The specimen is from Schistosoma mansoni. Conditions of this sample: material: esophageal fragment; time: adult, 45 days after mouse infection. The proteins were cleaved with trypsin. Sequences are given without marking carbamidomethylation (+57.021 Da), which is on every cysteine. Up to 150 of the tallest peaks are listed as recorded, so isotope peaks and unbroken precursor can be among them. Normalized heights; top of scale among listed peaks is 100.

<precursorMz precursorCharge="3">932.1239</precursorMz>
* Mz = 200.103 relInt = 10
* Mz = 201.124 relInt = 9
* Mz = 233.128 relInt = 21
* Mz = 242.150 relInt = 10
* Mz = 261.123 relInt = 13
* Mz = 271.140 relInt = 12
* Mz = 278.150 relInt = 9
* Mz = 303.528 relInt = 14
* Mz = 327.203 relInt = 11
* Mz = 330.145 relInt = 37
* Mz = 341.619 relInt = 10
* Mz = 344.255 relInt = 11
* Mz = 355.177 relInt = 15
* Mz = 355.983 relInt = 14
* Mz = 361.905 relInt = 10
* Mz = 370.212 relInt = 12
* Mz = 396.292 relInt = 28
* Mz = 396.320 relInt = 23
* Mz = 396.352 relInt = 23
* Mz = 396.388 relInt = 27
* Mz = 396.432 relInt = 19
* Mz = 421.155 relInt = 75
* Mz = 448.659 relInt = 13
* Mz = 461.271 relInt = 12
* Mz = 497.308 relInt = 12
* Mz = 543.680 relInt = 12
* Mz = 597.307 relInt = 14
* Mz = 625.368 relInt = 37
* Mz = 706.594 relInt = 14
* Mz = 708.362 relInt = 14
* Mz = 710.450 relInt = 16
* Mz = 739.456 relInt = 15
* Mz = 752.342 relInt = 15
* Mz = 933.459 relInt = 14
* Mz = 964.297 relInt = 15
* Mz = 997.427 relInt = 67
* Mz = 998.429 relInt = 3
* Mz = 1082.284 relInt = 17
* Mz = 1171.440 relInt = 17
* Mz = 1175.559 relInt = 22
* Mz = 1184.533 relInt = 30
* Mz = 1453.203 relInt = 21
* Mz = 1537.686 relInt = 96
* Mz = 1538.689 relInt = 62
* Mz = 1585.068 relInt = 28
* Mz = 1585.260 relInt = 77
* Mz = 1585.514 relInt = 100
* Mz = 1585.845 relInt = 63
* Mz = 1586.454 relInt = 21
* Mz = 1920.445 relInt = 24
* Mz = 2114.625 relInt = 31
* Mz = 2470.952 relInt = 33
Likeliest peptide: QAAILAGIPYCVPAWSVNMMCGSGLK, fairly confident, 90%
Modified residues: only the fixed ones | Elemental formula: C123H196N32O34S4 | Error: +0.9 ppm | Matched intensity: 32% | Protein: Acetyl-CoA acetyltransferase, cytosolic (A0A5K4F2Y1) | Location: 81-106 | Protein's organism: Schistosoma mansoni | Stretches of unproven order: Q1-A2, A6-G7, I8-V12, P13-V17, N18-M19, M20-C21, G22-K26
Fragment matches:
  461.271 y5
  752.342 y7
  997.427 y9
  1537.686 y14
  200.103 b2
  271.140 b3
  497.308 b5
  625.368 b7
  242.150 internal LAG
  355.177 internal PAW
  421.155 internal PYC
  998.429 y9 isotope
  1538.689 y14 isotope